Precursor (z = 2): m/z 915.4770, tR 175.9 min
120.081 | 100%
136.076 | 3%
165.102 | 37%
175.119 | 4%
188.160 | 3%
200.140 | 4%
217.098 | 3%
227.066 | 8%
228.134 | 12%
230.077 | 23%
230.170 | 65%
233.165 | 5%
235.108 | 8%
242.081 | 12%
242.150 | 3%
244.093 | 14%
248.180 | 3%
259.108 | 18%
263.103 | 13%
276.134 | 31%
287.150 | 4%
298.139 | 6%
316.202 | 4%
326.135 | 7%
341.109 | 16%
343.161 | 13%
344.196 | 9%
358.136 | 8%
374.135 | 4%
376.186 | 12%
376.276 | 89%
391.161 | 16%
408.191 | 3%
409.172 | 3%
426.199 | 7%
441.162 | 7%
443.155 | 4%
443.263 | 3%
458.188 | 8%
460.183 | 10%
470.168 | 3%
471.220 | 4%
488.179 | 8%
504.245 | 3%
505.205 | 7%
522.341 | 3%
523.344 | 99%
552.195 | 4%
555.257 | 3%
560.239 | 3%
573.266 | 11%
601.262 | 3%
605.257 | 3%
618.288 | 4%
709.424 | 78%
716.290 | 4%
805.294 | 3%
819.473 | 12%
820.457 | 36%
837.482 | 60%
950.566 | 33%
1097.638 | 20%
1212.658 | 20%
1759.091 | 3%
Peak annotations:
376.276 y1
523.344 y2
709.424 y3
837.482 y4
950.566 y5
1097.638 y6
1212.658 y7
276.134 b2
391.161 b3
505.205 b4
618.288 b5
819.473 y4-H2O
820.457 y4-NH3
259.108 b2-NH3
374.135 b3-NH3
488.179 b4-NH3
601.262 b5-NH3
716.290 b6-NH3
200.140 internal-NL-CO
228.134 internal-NL
230.077 internal-DN
235.108 internal-DF-CO
242.150 internal-IQ
244.093 internal-QD
263.103 internal-DF
343.161 internal-DNL
358.136 internal-QDN
376.186 internal-LDF
458.188 internal-DNLD
471.220 internal-QDNL
504.245 internal-DFIQ
120.081 immonium F
230.170 intact tag
Putative peptide: FQDNLDFIQWFK[TMT6plex] 99%
Mods: a TMT 6/10/11-plex tag on K12
Elemental formula: C86[13C]4H125N18[15N]O22
Calculated mass: 1828.9351 Da
Mass error: +2.4 ppm
Share of listed intensity explained: 81%
From protein: Microtubule-associated protein RP/EB family member 2 (MAPRE2, Q15555)
Residues: 144-155
Protein's organism: Homo sapiens
Measured neutral mass: 1828.939 Da

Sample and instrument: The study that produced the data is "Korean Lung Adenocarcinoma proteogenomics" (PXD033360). Source species: Homo sapiens. Experimental condition: material: lung tissue; clinical group: never-smoker lung adenocarcinoma without EGFR or ALK alteration; extract: tryptic peptides, high-pH reversed-phase fraction, global proteome; fraction: 6. Protein cleavage by trypsin. Fragmentation: HCD; instrument: Q Exactive.